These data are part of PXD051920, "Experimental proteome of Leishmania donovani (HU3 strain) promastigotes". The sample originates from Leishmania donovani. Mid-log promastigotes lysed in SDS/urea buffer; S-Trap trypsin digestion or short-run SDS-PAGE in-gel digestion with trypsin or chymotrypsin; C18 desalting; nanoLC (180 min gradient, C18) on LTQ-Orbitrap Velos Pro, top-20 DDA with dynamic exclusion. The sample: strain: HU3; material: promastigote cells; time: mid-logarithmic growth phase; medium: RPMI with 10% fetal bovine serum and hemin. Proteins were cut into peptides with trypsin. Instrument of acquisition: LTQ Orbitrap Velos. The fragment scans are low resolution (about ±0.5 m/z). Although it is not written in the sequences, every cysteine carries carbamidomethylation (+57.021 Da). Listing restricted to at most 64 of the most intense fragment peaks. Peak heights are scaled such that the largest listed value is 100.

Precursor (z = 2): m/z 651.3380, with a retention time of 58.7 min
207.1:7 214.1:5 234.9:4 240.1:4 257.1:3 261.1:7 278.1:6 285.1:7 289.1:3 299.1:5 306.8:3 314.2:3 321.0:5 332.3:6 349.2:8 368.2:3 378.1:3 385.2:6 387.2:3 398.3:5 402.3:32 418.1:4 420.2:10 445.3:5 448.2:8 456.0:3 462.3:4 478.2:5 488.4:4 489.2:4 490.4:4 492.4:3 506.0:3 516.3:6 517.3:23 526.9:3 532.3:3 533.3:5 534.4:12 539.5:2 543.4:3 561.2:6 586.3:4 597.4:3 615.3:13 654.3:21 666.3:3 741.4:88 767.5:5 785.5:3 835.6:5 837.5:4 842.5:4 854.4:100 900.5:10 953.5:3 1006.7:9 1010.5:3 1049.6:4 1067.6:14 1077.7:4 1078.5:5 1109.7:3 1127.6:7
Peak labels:
mz,ion
207.1,a2
257.1,y2-NH3
349.2,b4
385.2,y3-NH3
402.3,y3
420.2,a5
448.2,b5
517.3,y4
534.4,y10++
543.4,b6-H2O
561.2,b6
654.3,y5
741.4,y6
767.5,b8-H2O
785.5,b8
837.5,y7-NH3
854.4,y7
900.5,b9
953.5,y8
1049.6,y10-H2O
1067.6,y10
1109.7,b11-H2O
1127.6,b11
Peptide: AYGGVLSHDQVR [confident]
Elemental formula: C56H88N18O18 | Calculated monoisotopic mass: 1300.6524 Da | Precursor mass error: +6.9 ppm | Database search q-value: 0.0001 | Precursor neutral mass: 1300.661 Da | Residues whose order the peaks leave open: A1-Y2, Q10-V11